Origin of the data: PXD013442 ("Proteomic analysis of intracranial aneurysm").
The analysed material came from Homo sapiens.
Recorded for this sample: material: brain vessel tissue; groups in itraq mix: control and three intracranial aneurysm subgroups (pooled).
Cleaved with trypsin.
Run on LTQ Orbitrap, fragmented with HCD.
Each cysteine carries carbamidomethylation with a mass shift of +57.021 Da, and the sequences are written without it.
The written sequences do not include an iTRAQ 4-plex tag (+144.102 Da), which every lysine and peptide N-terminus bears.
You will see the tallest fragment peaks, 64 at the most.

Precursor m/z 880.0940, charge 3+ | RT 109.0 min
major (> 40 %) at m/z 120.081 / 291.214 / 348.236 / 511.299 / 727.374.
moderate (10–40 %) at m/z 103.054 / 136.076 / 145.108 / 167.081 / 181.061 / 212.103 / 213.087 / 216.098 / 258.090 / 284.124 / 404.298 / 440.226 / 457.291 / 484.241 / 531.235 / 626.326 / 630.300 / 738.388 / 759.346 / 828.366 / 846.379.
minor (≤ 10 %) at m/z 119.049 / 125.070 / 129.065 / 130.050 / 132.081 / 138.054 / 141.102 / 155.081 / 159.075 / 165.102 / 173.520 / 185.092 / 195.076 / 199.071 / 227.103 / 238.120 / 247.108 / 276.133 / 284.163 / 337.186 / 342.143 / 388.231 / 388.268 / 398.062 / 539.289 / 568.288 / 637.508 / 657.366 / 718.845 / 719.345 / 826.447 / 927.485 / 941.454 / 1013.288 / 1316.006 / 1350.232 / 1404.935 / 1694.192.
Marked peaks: 291.214 = y(1) +K, 348.236 = y(2) +G, 511.299 = y(3) +Y, 626.326 = y(4) +D, 727.374 = y(5) +T, 826.447 = y(6) +V, 927.485 = y(7) +T, 531.235 = b(3) +EPC, 630.300 = b(4) +V, 759.346 = b(5) +E, 846.379 = b(6) +S, 828.366 = b(6)-H2O, 941.454 = b(7)-H2O, 216.098 = int SQ, 258.090 = int PC, 276.133 = int FQ, 120.081 = imm(F), 136.076 = imm(Y), 145.108 = tag ion
Candidate: EPCVESLVSQYFQTVTDYGK (90%)
Chemical formula: C112[13C]6H180N26[15N]2O38S
Calculated monoisotopic mass: 2637.2876 Da
Intensity explained: 59%
Bonds covered: 11 of 19
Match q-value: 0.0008
Source protein: Apolipoprotein A-II (APOA2, P02652)
Residues: 27-46
Species: Homo sapiens
Residues whose order the peaks leave open: E1-C3, L7-Q13